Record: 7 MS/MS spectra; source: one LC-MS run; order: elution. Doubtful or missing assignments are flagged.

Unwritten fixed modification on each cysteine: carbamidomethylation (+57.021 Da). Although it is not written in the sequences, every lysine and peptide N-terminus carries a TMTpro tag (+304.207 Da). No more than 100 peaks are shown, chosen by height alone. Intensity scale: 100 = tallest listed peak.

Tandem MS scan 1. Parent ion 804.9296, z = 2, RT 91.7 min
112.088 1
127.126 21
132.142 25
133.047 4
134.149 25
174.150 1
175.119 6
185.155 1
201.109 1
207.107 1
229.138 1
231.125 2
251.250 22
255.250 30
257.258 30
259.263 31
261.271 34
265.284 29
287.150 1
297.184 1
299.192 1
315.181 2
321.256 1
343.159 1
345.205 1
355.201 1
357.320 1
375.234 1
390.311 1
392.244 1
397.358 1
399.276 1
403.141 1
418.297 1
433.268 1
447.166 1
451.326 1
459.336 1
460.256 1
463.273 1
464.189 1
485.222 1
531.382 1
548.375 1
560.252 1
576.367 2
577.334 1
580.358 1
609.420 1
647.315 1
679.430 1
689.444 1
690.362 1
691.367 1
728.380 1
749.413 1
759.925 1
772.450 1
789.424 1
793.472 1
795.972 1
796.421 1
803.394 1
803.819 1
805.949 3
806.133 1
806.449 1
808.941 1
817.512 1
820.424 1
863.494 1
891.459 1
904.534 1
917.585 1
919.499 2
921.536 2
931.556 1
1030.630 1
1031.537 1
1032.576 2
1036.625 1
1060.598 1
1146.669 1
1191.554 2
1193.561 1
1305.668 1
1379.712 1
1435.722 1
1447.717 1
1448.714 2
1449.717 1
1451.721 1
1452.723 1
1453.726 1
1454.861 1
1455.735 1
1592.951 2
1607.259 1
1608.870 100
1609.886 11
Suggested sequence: ICNQVLICER (prob. 90%)
Elemental formula: C61[13C]7H118N18[15N]2O20S2
Fragment ions: imm(R-NH3) 112.088, tag reporter 127.126, tag reporter 132.142, tag reporter 134.149, y1 175.119, b1 418.297, y3-NH3 447.166, y3 464.189, y4-NH3 560.252, y5 690.362, y6 789.424, parent-NH3 2+ 796.421, b4 820.424, b5 919.499, y8 1031.537, b6 1032.576, y9 1191.554, b8 1305.668
Probably mixed in: SAIIQNVEK, 2+, precursor 805.49. Ions: b3 576.367, y2 580.358, y3 679.430, y4 793.472, b5 817.512, b6 931.556

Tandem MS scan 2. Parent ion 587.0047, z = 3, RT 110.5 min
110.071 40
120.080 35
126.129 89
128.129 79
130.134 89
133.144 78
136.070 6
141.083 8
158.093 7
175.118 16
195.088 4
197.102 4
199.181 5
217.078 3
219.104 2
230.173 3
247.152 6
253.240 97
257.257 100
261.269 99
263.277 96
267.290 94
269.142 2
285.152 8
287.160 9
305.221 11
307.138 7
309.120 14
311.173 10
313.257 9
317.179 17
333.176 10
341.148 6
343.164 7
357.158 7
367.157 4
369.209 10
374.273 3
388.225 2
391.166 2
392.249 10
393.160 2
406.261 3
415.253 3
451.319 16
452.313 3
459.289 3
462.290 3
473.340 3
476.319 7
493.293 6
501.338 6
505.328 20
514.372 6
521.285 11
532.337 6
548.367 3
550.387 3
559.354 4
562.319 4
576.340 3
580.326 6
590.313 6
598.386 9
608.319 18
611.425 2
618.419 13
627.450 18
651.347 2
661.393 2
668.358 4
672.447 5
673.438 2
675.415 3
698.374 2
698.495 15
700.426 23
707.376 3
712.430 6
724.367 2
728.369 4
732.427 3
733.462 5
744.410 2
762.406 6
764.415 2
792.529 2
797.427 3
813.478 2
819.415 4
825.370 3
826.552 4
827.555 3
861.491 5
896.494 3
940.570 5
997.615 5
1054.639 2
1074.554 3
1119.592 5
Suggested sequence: SESPGGNQALLLLR (prob. 90%)
Elemental formula: C70[13C]7H132N20[15N]2O24; Species: Cricetulus griseus
Fragment ions: tag reporter 126.129, tag reporter 128.129, tag reporter 130.134, tag reporter 133.144, y1-NH3 158.093, y1 175.118, b1 392.249, y8-NH3 2+ 462.290, a2 493.293, y4 514.372, b2 521.285, y11 2+ 576.340, a3 580.326, b3-H2O 590.313, b3 608.319, y5 627.450, y6 698.495, b5 762.406, b6 819.415, y7 826.552, y7 isotope 827.555, y9 997.615, y10 1054.639

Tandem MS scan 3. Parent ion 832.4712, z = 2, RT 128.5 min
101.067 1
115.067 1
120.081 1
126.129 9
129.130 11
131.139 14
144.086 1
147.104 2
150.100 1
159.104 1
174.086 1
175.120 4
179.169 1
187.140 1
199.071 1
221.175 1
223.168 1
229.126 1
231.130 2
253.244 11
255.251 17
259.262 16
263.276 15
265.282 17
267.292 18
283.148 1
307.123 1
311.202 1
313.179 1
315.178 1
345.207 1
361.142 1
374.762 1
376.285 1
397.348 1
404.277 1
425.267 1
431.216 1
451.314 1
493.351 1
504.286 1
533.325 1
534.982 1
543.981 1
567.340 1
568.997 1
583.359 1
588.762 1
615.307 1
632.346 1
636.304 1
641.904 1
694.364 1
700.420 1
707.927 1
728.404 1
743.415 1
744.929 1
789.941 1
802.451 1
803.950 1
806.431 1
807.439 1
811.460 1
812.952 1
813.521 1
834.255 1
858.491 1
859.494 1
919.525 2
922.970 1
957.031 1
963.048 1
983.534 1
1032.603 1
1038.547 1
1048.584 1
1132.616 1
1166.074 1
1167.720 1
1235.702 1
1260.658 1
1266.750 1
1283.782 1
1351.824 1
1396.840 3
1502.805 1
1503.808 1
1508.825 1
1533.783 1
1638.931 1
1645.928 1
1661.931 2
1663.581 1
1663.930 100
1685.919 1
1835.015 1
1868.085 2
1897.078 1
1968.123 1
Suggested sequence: VECILLQSEIR (prob. 90%)
Elemental formula: C66[13C]7H127N17[15N]2O22S
Fragment ions: tag reporter 126.129, tag reporter 129.130, tag reporter 131.139, y1 175.120, a1 376.285, b1 404.277, y4 504.286, b2 533.325, y5-NH3 615.307, y5 632.346, y6-NH3 728.404, b4 806.431, b4 isotope 807.439, y7 858.491, y7 isotope 859.494, b5 919.525, b6 1032.603, y10 1260.658, parent 1663.930

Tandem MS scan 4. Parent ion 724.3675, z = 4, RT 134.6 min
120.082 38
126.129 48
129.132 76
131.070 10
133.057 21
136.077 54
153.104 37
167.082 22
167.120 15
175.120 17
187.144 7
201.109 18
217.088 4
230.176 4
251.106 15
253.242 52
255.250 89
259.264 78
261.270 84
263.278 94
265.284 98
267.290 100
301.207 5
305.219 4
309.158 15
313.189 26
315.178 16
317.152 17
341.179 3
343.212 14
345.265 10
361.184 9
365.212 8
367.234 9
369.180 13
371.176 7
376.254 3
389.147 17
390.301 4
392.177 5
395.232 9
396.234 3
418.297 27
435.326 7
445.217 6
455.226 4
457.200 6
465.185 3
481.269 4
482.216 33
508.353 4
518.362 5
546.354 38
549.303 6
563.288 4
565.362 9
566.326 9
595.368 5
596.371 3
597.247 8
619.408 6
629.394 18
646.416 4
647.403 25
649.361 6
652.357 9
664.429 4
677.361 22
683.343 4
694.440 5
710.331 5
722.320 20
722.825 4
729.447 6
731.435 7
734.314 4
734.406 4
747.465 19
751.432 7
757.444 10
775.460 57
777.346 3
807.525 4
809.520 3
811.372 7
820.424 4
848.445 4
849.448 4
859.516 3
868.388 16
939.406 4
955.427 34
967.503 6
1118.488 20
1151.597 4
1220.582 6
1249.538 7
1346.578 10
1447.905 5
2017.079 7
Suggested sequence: LQTQPPSLPGQPPMYSGTIDCFR (prob. 99%)
Elemental formula: C122[13C]7H201N31[15N]2O38S2
Fragment ions: imm(F) 120.082, tag reporter 126.129, tag reporter 129.132, imm(Y) 136.077, y1 175.120, internal-IDC 389.147, a1 390.301, b1 418.297, internal-QTQP 455.226, y3-NH3 465.185, y3 482.216, a2 518.362, b2 546.354, internal-PPSLPG 549.303, y4 597.247, a3 619.408, b3-H2O 629.394, b3 647.403, y5 710.331, y12 2+ 722.320, y12 2+ isotope 722.825, a4 747.465, b4-H2O 757.444, b4 775.460, y13-H2O 2+ 777.346, y6 811.372, y7 868.388, y8 955.427, y9 1118.488, y10 1249.538, y11 1346.578

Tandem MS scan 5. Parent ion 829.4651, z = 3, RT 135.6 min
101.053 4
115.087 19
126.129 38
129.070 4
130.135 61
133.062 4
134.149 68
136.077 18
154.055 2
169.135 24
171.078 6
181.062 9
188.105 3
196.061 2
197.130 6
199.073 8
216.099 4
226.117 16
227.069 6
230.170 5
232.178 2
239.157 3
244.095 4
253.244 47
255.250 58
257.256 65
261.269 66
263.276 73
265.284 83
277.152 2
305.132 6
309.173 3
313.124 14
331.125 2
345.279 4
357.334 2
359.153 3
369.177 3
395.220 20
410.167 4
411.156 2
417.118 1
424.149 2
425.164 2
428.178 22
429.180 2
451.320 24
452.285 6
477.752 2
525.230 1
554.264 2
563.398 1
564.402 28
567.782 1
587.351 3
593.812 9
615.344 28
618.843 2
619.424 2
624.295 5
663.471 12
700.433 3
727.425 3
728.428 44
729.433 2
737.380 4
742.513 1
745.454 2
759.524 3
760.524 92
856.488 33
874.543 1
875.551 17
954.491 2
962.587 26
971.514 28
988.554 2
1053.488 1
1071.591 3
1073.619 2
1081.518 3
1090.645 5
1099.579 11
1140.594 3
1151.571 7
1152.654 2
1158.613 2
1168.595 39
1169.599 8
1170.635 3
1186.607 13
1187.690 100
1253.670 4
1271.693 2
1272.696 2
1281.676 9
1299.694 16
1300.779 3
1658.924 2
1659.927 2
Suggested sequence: FYLQDQSLPQSDPVLK (prob. 99%)
Elemental formula: C102[13C]14H182N22[15N]4O33; Species: Cricetulus griseus
Fragment ions: tag reporter 126.129, tag reporter 130.135, tag reporter 134.149, imm(Y) 136.077, internal-PV-CO 169.135, internal-PV 197.130, internal-QS 216.099, internal-PQ 226.117, internal-QD 244.095, internal-YL 277.152, internal-DQS 331.125, internal-PQSD 428.178, internal-PQSD isotope 429.180, y1 451.320, b1 452.285, internal-PQSDP 525.230, y2 564.402, a2 587.351, b2 615.344, internal-PQSDPV 624.295, y3 663.471, a3 700.433, b3 728.428, b3 isotope 729.433, y4-H2O 742.513, y4 760.524, b4 856.488, y5 875.551, b5-NH3 954.491, y6 962.587, b5 971.514, y7-NH3 1073.619, y7 1090.645, b6 1099.579, a7 1158.613, b7-H2O 1168.595, b7-H2O isotope 1169.599, b7 1186.607, y8 1187.690, a8 1271.693, a8 isotope 1272.696, b8-H2O 1281.676, b8 1299.694, y9 1300.779

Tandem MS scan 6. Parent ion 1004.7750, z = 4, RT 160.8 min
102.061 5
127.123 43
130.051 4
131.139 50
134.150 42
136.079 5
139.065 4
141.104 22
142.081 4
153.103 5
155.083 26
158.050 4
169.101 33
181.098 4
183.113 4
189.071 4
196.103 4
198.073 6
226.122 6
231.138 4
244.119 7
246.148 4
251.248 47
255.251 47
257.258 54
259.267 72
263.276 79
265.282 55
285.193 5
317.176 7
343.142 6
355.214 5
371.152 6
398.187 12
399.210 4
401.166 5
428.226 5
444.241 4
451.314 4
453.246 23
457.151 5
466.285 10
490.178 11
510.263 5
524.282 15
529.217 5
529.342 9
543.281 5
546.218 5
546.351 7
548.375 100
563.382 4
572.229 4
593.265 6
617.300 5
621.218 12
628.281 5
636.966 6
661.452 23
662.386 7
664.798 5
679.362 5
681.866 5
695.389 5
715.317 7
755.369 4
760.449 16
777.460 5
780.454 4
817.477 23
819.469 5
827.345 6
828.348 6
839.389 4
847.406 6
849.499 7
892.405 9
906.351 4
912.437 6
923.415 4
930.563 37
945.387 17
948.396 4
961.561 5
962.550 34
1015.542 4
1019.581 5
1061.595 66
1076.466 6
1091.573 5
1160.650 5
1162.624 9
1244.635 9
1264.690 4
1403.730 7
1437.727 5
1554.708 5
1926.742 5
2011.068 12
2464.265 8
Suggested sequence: IQDVGLMPMGGMM(+15.99)PGAVPAAAAAAPEVAEGEDIPK (prob. 45%) / IQDVGLMPMGGM(+15.99)MPGAVPAAAAAAPEVAEGEDIPK (prob. 40%) / IQDVGLMPM(+15.99)GGMMPGAVPAAAAAAPEVAEGEDIPK (prob. 5%)
Fragment ions, assuming the first: tag reporter 127.123, tag reporter 131.139, tag reporter 134.150, internal-PMGG 343.142, y1 451.314, internal-PAAAAA 453.246, b2 546.351, y2 548.375, internal-PMGGMM(+15.99) 621.218, y3 661.452, b4 760.449, b5 817.477, b6 930.563, y6 962.550, b7 1061.595, y7 1091.573, y8 1162.624, b11 1403.730, y18 2011.068, y23-H2O 2464.265

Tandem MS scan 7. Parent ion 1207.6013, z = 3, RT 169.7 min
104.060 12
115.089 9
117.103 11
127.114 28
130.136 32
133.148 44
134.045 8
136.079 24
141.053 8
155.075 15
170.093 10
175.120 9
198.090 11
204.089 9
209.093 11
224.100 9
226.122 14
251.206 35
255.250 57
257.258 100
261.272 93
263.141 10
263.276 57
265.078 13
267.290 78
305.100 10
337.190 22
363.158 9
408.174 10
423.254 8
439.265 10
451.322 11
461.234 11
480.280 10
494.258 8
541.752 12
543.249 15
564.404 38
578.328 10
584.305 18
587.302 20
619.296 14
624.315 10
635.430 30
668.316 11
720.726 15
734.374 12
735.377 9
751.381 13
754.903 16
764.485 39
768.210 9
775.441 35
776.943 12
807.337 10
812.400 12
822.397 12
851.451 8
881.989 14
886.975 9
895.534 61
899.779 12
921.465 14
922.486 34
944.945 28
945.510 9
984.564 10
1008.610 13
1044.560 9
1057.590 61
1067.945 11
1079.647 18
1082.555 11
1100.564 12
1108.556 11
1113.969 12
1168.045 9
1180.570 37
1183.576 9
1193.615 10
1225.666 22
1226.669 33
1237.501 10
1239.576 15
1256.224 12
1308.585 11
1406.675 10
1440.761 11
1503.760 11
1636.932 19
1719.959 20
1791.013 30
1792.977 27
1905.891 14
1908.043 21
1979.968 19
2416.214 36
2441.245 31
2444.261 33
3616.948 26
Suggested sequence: MADEAVCVGPAPTSQSYLNMDAIMEAIK (prob. 90%)
Elemental formula: C143[13C]14H256N34[15N]4O50S4
Fragment ions: tag reporter 130.136, tag reporter 133.148, y5-H2O 2+ 439.265, y1 451.322, y2 564.404, y3 635.430, y4 764.485, b5 822.397, y5 895.534, b6 921.465, y6 1008.610, y7 1079.647, y17 2+ 1108.556, b8 1180.570, b16 1905.891, y20 2441.245

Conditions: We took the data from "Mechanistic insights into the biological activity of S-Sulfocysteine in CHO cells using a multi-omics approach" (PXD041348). Sample origin: Cricetulus griseus. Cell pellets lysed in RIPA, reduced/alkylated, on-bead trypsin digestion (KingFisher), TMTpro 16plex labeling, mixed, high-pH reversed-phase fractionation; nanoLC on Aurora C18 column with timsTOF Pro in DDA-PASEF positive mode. Conditions of this sample: run type: fraction series; strain: CHO-K1 GS; material: cells; extract: tryptic peptides, high pH reversed-phase fraction; fraction: fraction 3. The sample was digested using trypsin. Instrument used: timsTOF Pro.